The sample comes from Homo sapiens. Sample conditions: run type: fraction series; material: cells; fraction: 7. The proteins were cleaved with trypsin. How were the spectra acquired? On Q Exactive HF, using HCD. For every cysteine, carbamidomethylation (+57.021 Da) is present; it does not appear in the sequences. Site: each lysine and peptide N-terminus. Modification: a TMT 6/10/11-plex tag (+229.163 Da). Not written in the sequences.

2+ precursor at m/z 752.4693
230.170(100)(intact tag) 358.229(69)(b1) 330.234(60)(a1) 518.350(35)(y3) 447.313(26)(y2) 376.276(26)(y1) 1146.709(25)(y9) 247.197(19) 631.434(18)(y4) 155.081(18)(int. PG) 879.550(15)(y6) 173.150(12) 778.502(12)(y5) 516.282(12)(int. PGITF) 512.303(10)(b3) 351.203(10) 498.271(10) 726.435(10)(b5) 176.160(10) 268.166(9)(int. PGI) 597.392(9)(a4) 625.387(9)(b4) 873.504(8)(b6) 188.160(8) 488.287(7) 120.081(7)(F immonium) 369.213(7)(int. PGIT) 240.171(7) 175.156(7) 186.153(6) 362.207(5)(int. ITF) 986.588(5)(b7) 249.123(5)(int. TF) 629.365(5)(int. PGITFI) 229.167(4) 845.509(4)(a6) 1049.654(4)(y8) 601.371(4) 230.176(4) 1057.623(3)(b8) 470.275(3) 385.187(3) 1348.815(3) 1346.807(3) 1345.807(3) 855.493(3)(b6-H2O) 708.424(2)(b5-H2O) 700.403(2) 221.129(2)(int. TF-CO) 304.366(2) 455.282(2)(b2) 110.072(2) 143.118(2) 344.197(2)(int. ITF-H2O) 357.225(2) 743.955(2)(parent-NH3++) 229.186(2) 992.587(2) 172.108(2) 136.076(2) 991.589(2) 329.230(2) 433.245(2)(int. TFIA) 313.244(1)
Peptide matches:
1. QPGITFIAAK - 99%
Mods: only the fixed ones; Calculated monoisotopic mass: 1502.9226 Da; Precursor mass error: +0.9 ppm; Explained intensity: 79%; Cleavages seen: 9 of 9; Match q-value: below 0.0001; Source protein: Cathepsin D (CTSD, P07339); Protein positions: 185-194; Precursor neutral mass: 1502.924 Da